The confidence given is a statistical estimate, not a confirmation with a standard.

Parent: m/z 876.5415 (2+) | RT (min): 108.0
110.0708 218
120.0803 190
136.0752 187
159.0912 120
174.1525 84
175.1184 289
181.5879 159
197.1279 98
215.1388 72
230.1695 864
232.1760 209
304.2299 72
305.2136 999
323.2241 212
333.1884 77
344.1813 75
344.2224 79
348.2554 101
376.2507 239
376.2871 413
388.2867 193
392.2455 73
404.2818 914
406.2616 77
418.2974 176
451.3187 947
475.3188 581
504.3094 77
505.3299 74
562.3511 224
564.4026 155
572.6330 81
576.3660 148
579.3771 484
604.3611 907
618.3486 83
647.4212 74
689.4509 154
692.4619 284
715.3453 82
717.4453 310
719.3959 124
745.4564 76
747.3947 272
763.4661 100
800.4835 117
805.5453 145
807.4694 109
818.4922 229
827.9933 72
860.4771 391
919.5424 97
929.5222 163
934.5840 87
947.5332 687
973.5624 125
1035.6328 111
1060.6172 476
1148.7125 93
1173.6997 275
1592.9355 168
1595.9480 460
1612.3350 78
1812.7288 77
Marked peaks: 197.1279 -> int IT-H2O, 215.1388 -> int IT, 305.2136 -> tag ion, 344.1813 -> int EIT, 376.2871 -> a1, 404.2818 -> b1, 451.3187 -> y1, 475.3188 -> b2, 562.3511 -> y2-NH3, 576.3660 -> a3, 579.3771 -> y2, 604.3611 -> b3, 689.4509 -> a4, 692.4619 -> y3, 717.4453 -> b4, 800.4835 -> b5-H2O, 805.5453 -> y4, 818.4922 -> b5, 919.5424 -> a6, 929.5222 -> b6-H2O, 934.5840 -> y5, 947.5332 -> b6, 1035.6328 -> y6, 1060.6172 -> b7, 1148.7125 -> y7, 1173.6997 -> b8
Proposed sequence: (tmtpro)-VAEITELIQK(tmtpro)
Match probability: 0.99
Modifications: a TMTpro tag on the N-terminus and a TMTpro tag on K10
Matched intensity: 59%
Protein: Exosome complex component RRP45 (Exosc9, Q9JHI7)
Taxon: Mus musculus
Order not fixed by the main ion series: none
Likely interfering peptide: (tmtpro)-AQNELIWNIK(tmtpro)DELK(tmtpro), 3+, precursor 876.18. Ions: 504.3094 -> b2, 564.4026 -> y2, 618.3486 -> b3, 747.3947 -> b4, 860.4771 -> b5, 973.5624 -> b6

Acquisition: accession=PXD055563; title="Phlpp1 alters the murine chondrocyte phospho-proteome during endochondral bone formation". This sample is of Mus musculus origin. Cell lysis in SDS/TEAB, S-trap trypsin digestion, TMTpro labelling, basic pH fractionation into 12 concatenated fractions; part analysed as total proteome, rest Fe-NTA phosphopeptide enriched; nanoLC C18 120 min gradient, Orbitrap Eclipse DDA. Experimental condition: material: chondrocytes; extract: total protein (unenriched); fraction: 10. Digestion of the proteins employed trypsin.